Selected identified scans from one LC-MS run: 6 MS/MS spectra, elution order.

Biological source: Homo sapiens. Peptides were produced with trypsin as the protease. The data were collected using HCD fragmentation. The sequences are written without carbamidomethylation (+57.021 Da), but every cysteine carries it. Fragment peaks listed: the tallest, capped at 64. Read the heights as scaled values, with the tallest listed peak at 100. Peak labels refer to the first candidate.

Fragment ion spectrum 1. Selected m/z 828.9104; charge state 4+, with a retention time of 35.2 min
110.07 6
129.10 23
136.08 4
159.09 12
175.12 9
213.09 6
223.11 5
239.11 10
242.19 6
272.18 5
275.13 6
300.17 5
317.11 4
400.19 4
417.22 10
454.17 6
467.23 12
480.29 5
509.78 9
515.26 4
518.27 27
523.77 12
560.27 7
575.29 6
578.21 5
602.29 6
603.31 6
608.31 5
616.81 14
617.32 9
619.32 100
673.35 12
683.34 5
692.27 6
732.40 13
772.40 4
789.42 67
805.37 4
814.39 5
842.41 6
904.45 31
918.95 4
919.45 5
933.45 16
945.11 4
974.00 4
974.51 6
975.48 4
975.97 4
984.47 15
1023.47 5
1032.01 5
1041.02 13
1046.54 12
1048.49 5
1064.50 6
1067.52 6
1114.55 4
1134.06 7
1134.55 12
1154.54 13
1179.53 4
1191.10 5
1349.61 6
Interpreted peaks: y5 619.32, y7 789.42, y8 904.45, y4 518.27, b8 933.45, y17^2+ 984.47, b10^2+ 616.81, y10 1154.54, y18^2+ 1041.02, y6 732.40, b8^2+ 467.23, b9 1046.54, Imm-W 159.09, b9^2+ 523.77, b11^2+ 673.35, y19^2+ iso1 1134.55, y3 417.22, int TH 239.11, y1 175.12, y19^2+ 1134.06, Imm-H 110.07, y9 1067.52, int PD 213.09, b2 242.19, y5-NH3 602.29, int HSND 454.17, int HH 275.13, int PDSYD 578.21, y16^2+ iso1 919.45, int IW-CO 272.18, b4 480.29, y18-H2O^2+ 1032.01, int IW 300.17, y7-NH3 772.40, Imm-Y 136.08, int SND 317.11, y3-NH3 400.19, b19-H2O^2+ 1114.55, b9-NH3^2+ 515.26, b16^2+ 974.00, y16^2+ 918.95, y24^3+ 945.11
Shortlist:
#1 IKTHHSNDIWIMGRKEPDSYDGITTNQR [98%]
Mods: none
Molecular formula: C142H222N44O46S
Monoisotopic mass: 3311.6106 Da
Bond coverage: 17 of 27
From protein: Purine nucleoside phosphorylase LACC1 (LACC1, Q8IV20)
Location: 246-273

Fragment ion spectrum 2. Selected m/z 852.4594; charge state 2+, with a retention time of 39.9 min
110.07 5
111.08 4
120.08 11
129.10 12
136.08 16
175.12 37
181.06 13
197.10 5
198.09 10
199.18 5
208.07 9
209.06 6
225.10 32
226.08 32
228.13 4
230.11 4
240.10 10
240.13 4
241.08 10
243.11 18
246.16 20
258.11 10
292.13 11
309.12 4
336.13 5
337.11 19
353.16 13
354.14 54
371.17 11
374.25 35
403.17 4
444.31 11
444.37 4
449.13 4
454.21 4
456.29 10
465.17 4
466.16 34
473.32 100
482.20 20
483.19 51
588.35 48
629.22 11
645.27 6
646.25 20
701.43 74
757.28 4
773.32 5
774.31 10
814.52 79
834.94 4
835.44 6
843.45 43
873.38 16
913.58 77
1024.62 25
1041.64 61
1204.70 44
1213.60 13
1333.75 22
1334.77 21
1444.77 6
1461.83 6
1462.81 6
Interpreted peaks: y4 473.32, y7 814.52, y8 913.58, y6 701.43, y9 1041.64, b3-NH3 354.14, b4-NH3 483.19, y5 588.35, y10 1204.70, p-H2O^2+ 843.45, y1 175.12, y3 374.25, b2-H2O 225.10, b2-NH3 226.08, y9-NH3 1024.62, y11 1333.75, b5-NH3 646.25, b4-H2O 482.20, y2 246.16, b2 243.11, b7-NH3 873.38, Imm-Y 136.08, b3-H2O 353.16, int YQ 292.13, b3 371.17, int QE-H2O 240.10, int QE 258.11, y4-NH3 456.29, y12-NH3 1444.77, b5-H2O 645.27, b6-H2O 773.32, int QV 228.13, int QE-CO 230.11
Shortlist:
#1 QNQEYQVLLDVKAR [99%]
Mods: none
Molecular formula: C74H122N22O24
Monoisotopic mass: 1702.9002 Da
Bond coverage: 12 of 13

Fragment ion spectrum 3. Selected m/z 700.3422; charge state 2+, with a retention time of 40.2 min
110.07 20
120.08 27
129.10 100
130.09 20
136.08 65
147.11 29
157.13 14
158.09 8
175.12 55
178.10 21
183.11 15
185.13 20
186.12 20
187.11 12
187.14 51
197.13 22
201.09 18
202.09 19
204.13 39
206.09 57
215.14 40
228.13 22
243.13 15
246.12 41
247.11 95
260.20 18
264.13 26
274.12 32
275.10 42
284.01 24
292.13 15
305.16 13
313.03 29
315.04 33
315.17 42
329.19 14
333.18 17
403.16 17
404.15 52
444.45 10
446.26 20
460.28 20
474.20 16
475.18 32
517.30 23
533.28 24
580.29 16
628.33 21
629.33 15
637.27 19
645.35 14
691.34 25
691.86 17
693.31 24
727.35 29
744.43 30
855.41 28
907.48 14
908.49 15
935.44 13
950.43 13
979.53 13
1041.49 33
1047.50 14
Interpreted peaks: y1-H2O 129.10, Imm-Y 136.08, b3-NH3 404.15, b2-NH3 275.10, y3-H2O 315.17, y2 204.13, b4-NH3 475.18, b2-H2O 274.12, y7 744.43, y1 147.11, a2 264.13, p-NH3^2+ 691.34, y5 517.30, y6-NH3 628.33, y2-H2O 186.12, y1-NH3 130.09, y4 446.26, b5-H2O 637.27, b3-H2O 403.16, y3 333.18, b4-H2O 474.20, b2 292.13, y6 645.35, y8 907.48, b8-H2O 935.44, y2-NH3 187.11
Shortlist:
#1 QYEAYVQALEGK picked at isotope +1 [90%]
Mods: none
Molecular formula: C63H95N15O21
Monoisotopic mass: 1397.6827 Da
Bond coverage: 9 of 11
From protein: Pre-mRNA-splicing regulator WTAP (WTAP, Q15007)
Location: 32-43

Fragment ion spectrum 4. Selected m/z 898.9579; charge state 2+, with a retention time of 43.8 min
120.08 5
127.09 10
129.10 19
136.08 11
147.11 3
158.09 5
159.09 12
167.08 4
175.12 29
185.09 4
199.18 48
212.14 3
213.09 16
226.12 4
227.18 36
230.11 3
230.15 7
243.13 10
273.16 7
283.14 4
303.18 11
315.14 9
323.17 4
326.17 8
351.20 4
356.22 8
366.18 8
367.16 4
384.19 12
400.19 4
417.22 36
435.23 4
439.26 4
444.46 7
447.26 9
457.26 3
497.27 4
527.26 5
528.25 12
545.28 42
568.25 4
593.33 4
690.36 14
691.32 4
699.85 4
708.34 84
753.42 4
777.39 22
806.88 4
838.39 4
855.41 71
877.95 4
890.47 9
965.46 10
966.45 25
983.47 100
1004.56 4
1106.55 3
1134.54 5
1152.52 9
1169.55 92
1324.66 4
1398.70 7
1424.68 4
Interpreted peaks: y7 983.47, y8 1169.55, y5 708.34, y6 855.41, a2 199.18, y4 545.28, y3 417.22, b2 227.18, y1 175.12, y7-NH3 966.45, Imm-W 159.09, y4-NH3 528.25, y2 303.18, Imm-Y 136.08, int LE 243.13, y8-NH3 1152.52, int WQ 315.14, b3 356.22, int TK[Carbamyl] 273.16, Imm-F 120.08, y1-NH3 158.09, b4-H2O 439.26, y3-NH3 400.19, y5-NH3 691.32, y10-NH3 1424.68, y6-NH3 838.39, b4 457.26
Shortlist:
#1 LLETK[Carbamyl]WQFYQNQR [90%]
#2 [Carbamyl]-LLETKWQFYQNQR [5%]
The site of the modification is ambiguous.
Mods: carbamylation on K5
Molecular formula: C82H121N23O23
Monoisotopic mass: 1795.9006 Da
Bond coverage: 11 of 12
From protein: Keratin, type II cuticular Hb5 (KRT85, P78386)
Location: 150-162

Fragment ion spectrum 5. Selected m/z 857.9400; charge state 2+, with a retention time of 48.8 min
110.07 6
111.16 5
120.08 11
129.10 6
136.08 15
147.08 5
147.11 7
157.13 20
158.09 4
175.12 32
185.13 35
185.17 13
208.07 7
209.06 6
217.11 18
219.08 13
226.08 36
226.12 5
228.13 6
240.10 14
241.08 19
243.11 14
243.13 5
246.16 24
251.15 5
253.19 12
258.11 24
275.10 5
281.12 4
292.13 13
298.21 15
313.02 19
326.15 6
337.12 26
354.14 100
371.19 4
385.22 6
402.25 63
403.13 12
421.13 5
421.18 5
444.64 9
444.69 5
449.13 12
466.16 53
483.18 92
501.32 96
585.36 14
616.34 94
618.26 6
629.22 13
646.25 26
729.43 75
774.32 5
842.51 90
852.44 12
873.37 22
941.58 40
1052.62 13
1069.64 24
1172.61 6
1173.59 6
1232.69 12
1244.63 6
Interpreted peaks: b3 354.14, y4 501.32, y5 616.34, b4 483.18, y7 842.51, y6 729.43, b4-NH3 466.16, y8 941.58, b2 226.08, y1 175.12, b5 646.25, b3-NH3 337.12, y9 1069.64, y2 246.16, int QE 258.11, b7 873.37, Imm-Y 136.08, int QE-H2O 240.10, int NQ 243.11, int YQ 292.13, b5-NH3 629.22, y9-NH3 1052.62, y10 1232.69, b2-H2O 208.07, a3 326.15, b2-NH3 209.06, int QV 228.13, b6 774.32, y1-NH3 158.09
Shortlist:
#1 [Gln->pyro-Glu]-QNQEYQVLLDVRAR [90%]
Mods: cyclisation to pyroglutamate on the N-terminus
Molecular formula: C74H119N23O24
Monoisotopic mass: 1713.8798 Da
Bond coverage: 11 of 13

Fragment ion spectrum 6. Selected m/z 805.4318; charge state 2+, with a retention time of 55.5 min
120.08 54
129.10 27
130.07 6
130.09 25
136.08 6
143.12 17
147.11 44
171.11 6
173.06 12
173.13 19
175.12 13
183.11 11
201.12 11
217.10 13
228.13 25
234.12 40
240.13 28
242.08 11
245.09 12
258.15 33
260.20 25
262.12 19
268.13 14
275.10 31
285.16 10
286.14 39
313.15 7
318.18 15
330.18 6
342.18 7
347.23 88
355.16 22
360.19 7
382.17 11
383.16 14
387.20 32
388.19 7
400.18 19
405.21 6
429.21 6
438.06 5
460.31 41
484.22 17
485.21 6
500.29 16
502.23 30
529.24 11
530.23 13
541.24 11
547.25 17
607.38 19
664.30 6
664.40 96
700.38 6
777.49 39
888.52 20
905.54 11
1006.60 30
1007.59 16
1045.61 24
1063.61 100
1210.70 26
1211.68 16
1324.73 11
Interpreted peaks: y10 1063.61, y6 664.40, y3 347.23, Imm-F 120.08, y1 147.11, y4 460.31, int NF-CO 234.12, y7 777.49, b3 286.14, a3 258.15, y9 1006.60, y1-H2O 129.10, y11 1210.70, y2 260.20, y1-NH3 130.09, int LN 228.13, y10-H2O 1045.61, y8-NH3 888.52, int NF 262.12, b4 400.18, int IS-CO 173.13, y5 607.38, b5 547.25, int GL-CO 143.12, int IGF 318.18, b3-H2O 268.13, b4-NH3 383.16, b5-NH3 530.23, b2 173.06, y12 1324.73, int IS-H2O 183.11, int IS 201.12, y8 905.54, b5-H2O 529.24, b4-H2O 382.17, int GLN 285.16, int GL 171.11, int GFIS 405.21
Shortlist:
#1 DGLNFGTQIGFISIK [99%]
Mods: none
Molecular formula: C74H116N18O22
Monoisotopic mass: 1608.8512 Da
Bond coverage: 13 of 14
From protein: Purine nucleoside phosphorylase LACC1 (LACC1, Q8IV20)
Location: 415-429